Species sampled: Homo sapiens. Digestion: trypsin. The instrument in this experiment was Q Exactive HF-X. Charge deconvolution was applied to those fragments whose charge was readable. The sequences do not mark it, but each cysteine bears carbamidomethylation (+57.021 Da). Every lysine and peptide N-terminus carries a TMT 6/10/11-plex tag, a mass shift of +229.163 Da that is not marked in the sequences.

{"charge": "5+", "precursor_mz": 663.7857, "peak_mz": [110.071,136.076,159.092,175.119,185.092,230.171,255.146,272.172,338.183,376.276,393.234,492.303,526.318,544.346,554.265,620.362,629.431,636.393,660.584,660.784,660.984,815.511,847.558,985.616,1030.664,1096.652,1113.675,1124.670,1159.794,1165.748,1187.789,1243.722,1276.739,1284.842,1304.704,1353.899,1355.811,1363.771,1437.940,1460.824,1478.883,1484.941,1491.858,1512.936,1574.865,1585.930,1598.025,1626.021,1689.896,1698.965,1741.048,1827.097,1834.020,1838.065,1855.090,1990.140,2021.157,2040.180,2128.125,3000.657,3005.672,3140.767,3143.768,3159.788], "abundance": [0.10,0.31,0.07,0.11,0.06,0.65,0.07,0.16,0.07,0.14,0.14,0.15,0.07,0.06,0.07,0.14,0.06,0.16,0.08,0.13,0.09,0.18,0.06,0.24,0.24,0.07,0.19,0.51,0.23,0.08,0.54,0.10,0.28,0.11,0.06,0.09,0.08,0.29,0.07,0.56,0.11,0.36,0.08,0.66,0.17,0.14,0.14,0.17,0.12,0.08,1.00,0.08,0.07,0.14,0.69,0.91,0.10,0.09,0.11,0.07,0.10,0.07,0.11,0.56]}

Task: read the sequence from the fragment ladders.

The precursor appears at m/z 663.7857 with charge 5+; its neutral mass is 3313.892 Da.

For the y series, read from the C-terminus and start from water plus a proton (19.018):
y1 175.119: +156.101 = R
y2 272.172: +97.053 = P
y3 629.431: +357.259 = K(+229.16)
y4 815.511: +186.080 = W
y6 985.616: +170.105 = a mass that would fit A + V, or G + L/I
y7 1113.675: +128.059 = Q
y8 1276.739: +163.064 = Y
y9 1363.771: +87.032 = S
y10 1460.824: +97.053 = P
y11 1574.865: +114.041 = N
y12 1689.896: +115.031 = D
y? 2128.125: +438.229 = an open gap
Between the last y ion and the whole peptide (MH+): 1186.77 = an open gap

b ladder (N-terminus first), start = proton (1.007):
b? 1187.789: +1186.782 = an open gap
b? 1284.842: +97.053 = P
b? 1512.936: +228.094 = a mass that would fit D + L/I, or E + V, or M + P, or N + N
b? 1626.021: +113.085 = L/I
b? 1741.048: +115.027 = D
b? 1855.090: +114.042 = N

Reading, N- to C-terminus: [1186.782 Da]P[228.094 Da]LDNPSYQ[170.105 Da]WKPR (unresolved stretches are given as masses). Mass does not tell L from I, so L stands for either.

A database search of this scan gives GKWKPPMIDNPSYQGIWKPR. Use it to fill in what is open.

1186.782 Da is (+229.16)-GK(+229.16)WK(+229.16), whose residues add up to 1186.779.
228.094 Da is PM, whose residues add up to 228.093.
170.105 Da is GI, whose residues add up to 170.106.
Whole peptide: calculated 3313.893 Da, measured 3313.892.

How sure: firm
Assignments: {"1741.048": "b(9)", "1855.090": "b(10)", "1512.936": "b(7)", "230.171": "whole tag", "1460.824": "y(10)", "1187.789": "b(4)", "1484.941": "a(7)", "136.076": "Imm-Y", "1363.771": "y(9)", "1276.739": "y(8)", "985.616": "y(6)", "1159.794": "a(4)", "1113.675": "y(7)", "815.511": "y(4)", "1626.021": "b(8)", "1574.865": "y(11)", "272.172": "y(2)", "1598.025": "a(8)", "1838.065": "b(10)-NH3", "1689.896": "y(12)", "175.119": "y(1)", "1284.842": "b(5)", "2128.125": "y(16)", "2021.157": "b(12)-H2O", "1827.097": "a(10)", "1096.652": "y(7)-NH3", "159.092": "Imm-W", "255.146": "y(2)-NH3", "554.265": "PPMID internal", "629.431": "y(3)", "544.346": "KW internal", "185.092": "PS internal"}